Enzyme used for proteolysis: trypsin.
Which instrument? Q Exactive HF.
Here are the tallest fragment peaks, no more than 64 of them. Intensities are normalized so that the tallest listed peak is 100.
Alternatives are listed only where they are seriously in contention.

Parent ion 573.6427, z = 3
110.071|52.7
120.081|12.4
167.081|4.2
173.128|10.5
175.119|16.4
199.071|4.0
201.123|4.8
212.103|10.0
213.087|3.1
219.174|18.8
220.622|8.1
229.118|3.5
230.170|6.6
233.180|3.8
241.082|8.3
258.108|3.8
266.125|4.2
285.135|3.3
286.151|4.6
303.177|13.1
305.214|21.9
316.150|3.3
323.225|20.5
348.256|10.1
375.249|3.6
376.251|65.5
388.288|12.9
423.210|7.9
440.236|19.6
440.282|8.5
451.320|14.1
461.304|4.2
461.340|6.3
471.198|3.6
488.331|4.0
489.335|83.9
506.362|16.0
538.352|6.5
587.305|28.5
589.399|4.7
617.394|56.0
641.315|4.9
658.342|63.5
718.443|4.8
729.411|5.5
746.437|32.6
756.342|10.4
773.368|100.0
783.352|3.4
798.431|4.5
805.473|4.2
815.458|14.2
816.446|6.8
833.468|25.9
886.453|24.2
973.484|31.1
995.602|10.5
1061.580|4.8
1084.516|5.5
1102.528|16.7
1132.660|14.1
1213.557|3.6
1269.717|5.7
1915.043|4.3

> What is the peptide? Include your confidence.
[+304.2071]-ALQESIDAFHQR, 0.99

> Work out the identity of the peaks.
imm. H at 110.071 | imm. F at 120.081 | SI-CO internal at 173.128 | y1 at 175.119 | SI internal at 201.123 | y3++ at 220.622 | ID internal at 229.118 | QE internal at 258.108 | HQ internal at 266.125 | FH internal at 285.135 | y2-NH3 at 286.151 | y2 at 303.177 | whole tag at 305.214 | SID internal at 316.150 | a1 at 348.256 | b1 at 376.251 | y3-NH3 at 423.210 | y3 at 440.236 | a2 at 461.340 | DAFH internal at 471.198 | b2 at 489.335 | y4 at 587.305 | a3 at 589.399 | b3 at 617.394 | y5-NH3 at 641.315 | y5 at 658.342 | a4 at 718.443 | b4-NH3 at 729.411 | b4 at 746.437 | y6-NH3 at 756.342 | y6 at 773.368 | a5 at 805.473 | b5-H2O at 815.458 | b5-NH3 at 816.446 | b5 at 833.468 | y7 at 886.453 | y8 at 973.484 | b7 at 1061.580 | y9-H2O at 1084.516 | y9 at 1102.528 | y10-NH3 at 1213.557

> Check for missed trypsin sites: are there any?
No missed sites.

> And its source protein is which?
FYVE, RhoGEF and PH domain-containing protein 4 (Fgd4, O88387), residues 515 to 526.

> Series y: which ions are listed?
y1, y2, y3, y4, y5, y6, y7, y8 and y9.

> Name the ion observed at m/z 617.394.
The ion at m/z 617.394 is b3, corresponding to the first 3 residues (ALQ), charge 1+.